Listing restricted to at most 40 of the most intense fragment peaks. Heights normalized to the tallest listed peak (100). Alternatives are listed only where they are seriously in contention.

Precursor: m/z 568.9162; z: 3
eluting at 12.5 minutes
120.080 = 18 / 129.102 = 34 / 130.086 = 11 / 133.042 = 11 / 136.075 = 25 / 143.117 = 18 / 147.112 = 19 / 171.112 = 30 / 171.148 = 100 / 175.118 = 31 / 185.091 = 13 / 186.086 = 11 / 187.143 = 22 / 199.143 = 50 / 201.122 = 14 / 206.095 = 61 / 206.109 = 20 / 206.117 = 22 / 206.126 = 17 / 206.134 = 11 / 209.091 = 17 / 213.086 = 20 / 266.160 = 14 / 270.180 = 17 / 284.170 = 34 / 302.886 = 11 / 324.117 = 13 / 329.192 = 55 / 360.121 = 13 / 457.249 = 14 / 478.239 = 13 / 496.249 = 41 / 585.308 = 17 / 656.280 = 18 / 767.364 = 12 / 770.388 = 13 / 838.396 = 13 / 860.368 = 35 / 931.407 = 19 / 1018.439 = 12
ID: VVEPDM(ox)SAGFC(cam)PDHK
ID confidence: 0.99
Next best: none close
Modified residues: oxidation on M6 and carbamidomethylation on C11; Formula: C72H109N19O25S2; Error: -0.9 ppm; Cleavages seen: 8 of 14; Protein's organism: Mus musculus; Residues whose order the peaks leave open: E3-M6, G9-F10, P12-D13
Peak labels:
147.112  y1
284.170  y2
496.249  y4
656.280  y5
860.368  y7
931.407  y8
1018.439  y9
199.143  b2
129.102  y1-H2O
130.086  y1-NH3
266.160  y2-H2O
478.239  y4-H2O
838.396  b9-CH4SO
171.148  a2
360.121  int PDM(ox)
120.080  F immonium
133.042  C(cam) immonium
Another precursor seems to contribute: VAVVQYSGQGQQQPGR, 3+, precursor 567.96. Ions: b2 171.112, y1 175.118, b3 270.180, y3 329.192, y4 457.249, y5 585.308, y7 770.388

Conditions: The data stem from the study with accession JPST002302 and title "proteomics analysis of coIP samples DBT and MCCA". Organism(s): Mus musculus. Recorded for this sample: genotype: wild type; treatment: anti-MCCA antibody pull-down. The peptides come from proteins digested with trypsin. Fragment spectra were generated by HCD and measured on Q Exactive.